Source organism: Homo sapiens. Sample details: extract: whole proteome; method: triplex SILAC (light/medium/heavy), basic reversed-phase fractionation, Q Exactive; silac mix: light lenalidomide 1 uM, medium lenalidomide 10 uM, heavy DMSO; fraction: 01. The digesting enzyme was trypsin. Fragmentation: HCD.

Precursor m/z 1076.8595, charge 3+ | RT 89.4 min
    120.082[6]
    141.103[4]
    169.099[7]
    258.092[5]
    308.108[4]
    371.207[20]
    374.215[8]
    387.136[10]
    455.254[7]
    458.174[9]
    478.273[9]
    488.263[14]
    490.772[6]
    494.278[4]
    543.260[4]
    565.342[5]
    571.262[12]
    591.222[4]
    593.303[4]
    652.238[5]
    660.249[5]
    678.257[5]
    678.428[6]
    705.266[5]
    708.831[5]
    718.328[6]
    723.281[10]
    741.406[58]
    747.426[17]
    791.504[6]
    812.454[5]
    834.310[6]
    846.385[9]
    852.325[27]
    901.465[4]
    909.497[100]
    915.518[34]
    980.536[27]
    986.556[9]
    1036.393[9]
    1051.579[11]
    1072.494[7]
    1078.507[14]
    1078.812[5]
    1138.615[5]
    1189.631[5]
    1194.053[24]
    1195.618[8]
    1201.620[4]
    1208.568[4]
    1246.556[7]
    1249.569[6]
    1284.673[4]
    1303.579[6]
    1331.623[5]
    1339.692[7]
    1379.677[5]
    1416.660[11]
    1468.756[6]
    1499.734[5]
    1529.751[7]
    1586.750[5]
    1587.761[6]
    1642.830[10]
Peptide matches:
* FC(cam)TGGEAEPSPLGLLLSC(cam)GSGSAAPAPGVGQQR (almost certain)
Molecular formula: C136H218N40O47S2
Calculated monoisotopic mass: 3227.5339 Da
Precursor error: +7.0 ppm
Backbone bonds with an ion: 19 of 32
Protein's organism: Homo sapiens
Annotated peaks: 909.497 is y9 | 741.406 is y7 | 852.325 is b8 | 980.536 is y10 | 371.207 is y7++ | 488.263 is y4 | 1416.660 is b14 | 1051.579 is y11 | 1642.830 is b16 | 723.281 is b7 | 1195.618 is y13 | 1529.751 is b15 | 1339.692 is y15 | 455.254 is y9++ | 169.099 is int. AP | 1246.556 is b12 | 834.310 is b8-H2O | 120.082 is immonium F | 490.772 is y10++ | 1303.579 is b13 | 1587.761 is y17 iso1 | 705.266 is b7-H2O | 565.342 is int. PSPLGL | 1586.750 is y17 | 812.454 is y8 | 1499.734 is y16 | 652.238 is b6 | 1138.615 is y12 | 141.103 is int. AP-CO | 308.108 is b2